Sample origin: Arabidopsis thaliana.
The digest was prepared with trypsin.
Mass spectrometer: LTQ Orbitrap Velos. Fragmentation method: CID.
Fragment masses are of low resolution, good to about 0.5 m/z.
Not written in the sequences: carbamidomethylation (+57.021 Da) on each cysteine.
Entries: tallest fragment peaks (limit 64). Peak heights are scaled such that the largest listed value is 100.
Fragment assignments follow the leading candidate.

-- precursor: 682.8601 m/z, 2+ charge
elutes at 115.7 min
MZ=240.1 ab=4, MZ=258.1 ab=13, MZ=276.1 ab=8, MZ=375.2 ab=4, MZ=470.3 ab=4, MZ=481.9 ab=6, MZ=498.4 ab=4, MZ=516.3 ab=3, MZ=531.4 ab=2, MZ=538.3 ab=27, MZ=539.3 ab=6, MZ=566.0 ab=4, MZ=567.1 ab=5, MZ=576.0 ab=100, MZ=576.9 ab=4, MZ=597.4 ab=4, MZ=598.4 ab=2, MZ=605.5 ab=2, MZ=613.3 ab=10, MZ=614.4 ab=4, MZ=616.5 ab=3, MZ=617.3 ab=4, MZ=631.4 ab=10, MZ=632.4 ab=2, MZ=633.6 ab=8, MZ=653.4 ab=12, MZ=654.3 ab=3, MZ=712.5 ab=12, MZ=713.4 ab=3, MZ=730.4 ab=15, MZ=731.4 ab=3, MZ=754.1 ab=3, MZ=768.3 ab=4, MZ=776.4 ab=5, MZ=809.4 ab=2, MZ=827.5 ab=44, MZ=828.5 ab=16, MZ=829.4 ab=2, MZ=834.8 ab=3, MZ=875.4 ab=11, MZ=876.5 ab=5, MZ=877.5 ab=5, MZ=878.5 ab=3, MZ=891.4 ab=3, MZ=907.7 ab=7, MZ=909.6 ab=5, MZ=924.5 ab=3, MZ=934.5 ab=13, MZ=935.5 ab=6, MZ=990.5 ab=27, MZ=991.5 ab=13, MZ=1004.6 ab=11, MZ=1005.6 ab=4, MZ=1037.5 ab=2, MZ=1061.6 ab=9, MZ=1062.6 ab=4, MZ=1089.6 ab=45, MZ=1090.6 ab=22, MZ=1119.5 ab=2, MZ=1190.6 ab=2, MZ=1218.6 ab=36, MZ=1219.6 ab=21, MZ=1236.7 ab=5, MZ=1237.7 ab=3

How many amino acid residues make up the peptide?
Length: 11 residues.

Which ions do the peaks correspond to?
{"276.1": "y2+ +EK", "375.2": "y3+ +V", "538.3": "y4+ +Y", "653.4": "y5+ +D", "768.3": "y6+ +D", "924.5": "y7+ +R", "1037.5": "y8+ +L", "576.0": "y9++ +L", "597.4": "b5+", "712.5": "b6+ +D", "827.5": "b7+ +D", "990.5": "b8+ +Y", "1089.6": "b9+ +V", "1218.6": "b10+ +E", "258.1": "y2-H2O+", "809.4": "b7-H2O+", "1061.6": "a9+", "539.3": "y4+ 13C", "598.4": "b5+ 13C", "654.3": "y5+ 13C", "713.4": "b6+ 13C", "828.5": "b7+ 13C", "991.5": "b8+ 13C", "1090.6": "b9+ 13C", "1219.6": "b10+ 13C"}

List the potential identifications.
VDLLRDDYVEK
ID confidence: 99%
Also possible: n/a

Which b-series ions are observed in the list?
b5, b6, b7, b8, b9 and b10.

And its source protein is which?
Ribulose bisphosphate carboxylase large chain (rbcL, O03042), residues 346 to 356.

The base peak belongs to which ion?
The signal at m/z 576.0 is annotated y9++: the last 9 residues (LLRDDYVEK), charge 2+.

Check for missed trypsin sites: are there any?
The missed-cleavage count is 1, with no cut after R5.